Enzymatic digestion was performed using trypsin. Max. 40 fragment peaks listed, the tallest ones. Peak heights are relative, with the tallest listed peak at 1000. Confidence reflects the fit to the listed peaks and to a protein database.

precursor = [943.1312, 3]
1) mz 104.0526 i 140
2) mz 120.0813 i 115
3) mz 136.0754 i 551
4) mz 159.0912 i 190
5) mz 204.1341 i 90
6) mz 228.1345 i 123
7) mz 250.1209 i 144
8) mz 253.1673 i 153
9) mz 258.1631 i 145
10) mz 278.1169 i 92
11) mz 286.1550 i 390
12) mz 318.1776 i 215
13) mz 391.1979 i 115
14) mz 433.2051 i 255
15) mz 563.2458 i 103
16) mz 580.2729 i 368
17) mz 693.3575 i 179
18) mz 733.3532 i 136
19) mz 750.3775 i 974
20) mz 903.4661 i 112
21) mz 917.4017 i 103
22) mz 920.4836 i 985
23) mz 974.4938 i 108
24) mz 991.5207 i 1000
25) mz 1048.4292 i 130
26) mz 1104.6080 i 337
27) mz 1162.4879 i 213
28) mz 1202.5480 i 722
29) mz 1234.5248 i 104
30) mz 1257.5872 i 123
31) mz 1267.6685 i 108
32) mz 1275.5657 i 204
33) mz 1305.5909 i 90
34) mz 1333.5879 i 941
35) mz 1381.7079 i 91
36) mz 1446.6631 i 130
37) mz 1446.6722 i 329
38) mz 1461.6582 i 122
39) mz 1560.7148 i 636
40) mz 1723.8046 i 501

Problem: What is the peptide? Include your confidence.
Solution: VWLSFTHDTDMINYLAGIGLFDNGK
Posterior probability: 99%

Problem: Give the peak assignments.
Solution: y10 (991.52) | y9 (920.48) | y7 (750.38) | b11 (1333.59) | b10 (1202.55) | b13 (1560.71) | Y immonium (136.08) | b2 (286.16) | y5 (580.27) | y11 (1104.61) | b12 (1446.67) | y4 (433.21) | y3 (318.18) | W immonium (159.09) | y6 (693.36) | a2 (258.16) | M immonium (104.05) | y7-NH3 (733.35) | int IN (228.13) | int INY (391.20) | F immonium (120.08) | y12 (1267.67) | y10-NH3 (974.49) | y5-NH3 (563.25) | y13 (1381.71) | y2 (204.13) | a11 (1305.59)

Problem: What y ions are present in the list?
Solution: y2, y3, y4, y5, y6, y7, y9, y10, y11, y12 and y13.

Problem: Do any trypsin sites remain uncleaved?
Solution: None were missed.